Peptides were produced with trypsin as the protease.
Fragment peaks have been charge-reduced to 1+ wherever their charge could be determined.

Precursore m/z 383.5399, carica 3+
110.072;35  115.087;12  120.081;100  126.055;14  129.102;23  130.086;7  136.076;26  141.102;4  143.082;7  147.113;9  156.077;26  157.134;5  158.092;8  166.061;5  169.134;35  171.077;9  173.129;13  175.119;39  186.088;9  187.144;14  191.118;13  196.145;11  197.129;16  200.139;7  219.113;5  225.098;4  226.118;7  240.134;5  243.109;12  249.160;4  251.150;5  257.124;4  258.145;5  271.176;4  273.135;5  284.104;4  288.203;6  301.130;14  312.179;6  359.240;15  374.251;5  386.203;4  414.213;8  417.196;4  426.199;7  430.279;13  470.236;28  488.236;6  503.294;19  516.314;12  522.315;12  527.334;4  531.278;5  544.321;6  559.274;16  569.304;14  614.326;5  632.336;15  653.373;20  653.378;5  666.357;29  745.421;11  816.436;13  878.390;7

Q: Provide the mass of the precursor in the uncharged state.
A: 1147.598 Da [(m/z − 1.00728) × 3].

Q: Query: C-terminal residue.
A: Arginine [R].

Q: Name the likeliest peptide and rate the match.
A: FAANLEEAKR
How sure: high, 99%

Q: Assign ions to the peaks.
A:
y1: 175.119
y3: 374.251
y4: 503.294
y5: 632.336
y6: 745.421
b2: 219.113
y1-17: 158.092
y5-18: 614.326
a2: 191.118
int AAN: 257.124
imm F: 120.081

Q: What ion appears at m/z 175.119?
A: That's y1 at m/z 175.119, in other words the last residue (R), charge 1+.